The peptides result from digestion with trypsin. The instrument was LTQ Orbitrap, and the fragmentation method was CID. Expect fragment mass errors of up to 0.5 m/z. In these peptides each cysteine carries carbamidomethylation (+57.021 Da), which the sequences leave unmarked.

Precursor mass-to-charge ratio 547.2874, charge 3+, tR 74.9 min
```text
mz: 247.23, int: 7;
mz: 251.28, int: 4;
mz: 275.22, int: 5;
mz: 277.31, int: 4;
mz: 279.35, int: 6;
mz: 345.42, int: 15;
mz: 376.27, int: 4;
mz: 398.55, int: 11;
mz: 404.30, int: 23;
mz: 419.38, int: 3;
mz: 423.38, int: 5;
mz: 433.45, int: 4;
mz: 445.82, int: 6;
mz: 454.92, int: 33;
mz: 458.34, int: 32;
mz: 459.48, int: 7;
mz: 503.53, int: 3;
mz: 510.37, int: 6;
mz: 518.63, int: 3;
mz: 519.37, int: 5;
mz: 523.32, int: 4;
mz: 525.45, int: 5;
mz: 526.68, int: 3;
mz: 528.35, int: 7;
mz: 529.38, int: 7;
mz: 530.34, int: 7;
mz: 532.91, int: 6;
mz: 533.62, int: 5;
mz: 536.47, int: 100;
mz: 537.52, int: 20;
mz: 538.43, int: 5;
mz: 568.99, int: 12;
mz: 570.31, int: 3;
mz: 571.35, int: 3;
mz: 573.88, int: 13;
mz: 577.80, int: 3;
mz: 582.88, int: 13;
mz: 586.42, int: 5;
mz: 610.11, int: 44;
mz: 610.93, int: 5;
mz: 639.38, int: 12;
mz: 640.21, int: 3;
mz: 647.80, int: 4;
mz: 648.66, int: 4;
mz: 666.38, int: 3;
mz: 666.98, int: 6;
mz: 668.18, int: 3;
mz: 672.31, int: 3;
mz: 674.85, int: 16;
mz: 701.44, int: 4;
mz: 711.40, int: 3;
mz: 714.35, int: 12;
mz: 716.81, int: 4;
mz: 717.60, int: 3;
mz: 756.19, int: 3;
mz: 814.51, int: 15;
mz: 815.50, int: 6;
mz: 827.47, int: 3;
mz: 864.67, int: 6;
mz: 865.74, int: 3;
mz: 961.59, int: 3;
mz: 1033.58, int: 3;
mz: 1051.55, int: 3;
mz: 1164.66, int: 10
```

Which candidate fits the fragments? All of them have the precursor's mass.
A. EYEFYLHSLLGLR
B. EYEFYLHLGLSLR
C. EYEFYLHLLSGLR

The answer is A, EYEFYLHSLLGLR.

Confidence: very strong, 99%
Labelled peaks: 275.22 -> b2-H2O, 345.42 -> y3, 398.55 -> y7++, 404.30 -> b3-H2O, 423.38 -> b6++, 454.92 -> y8++, 458.34 -> y4, 459.48 -> y4 13C, 536.47 -> y9++, 568.99 -> b4, 571.35 -> y5, 582.88 -> b9-H2O++, 610.11 -> y10++, 639.38 -> b10-H2O++, 674.85 -> y11++, 714.35 -> b5-H2O, 1164.66 -> b9-H2O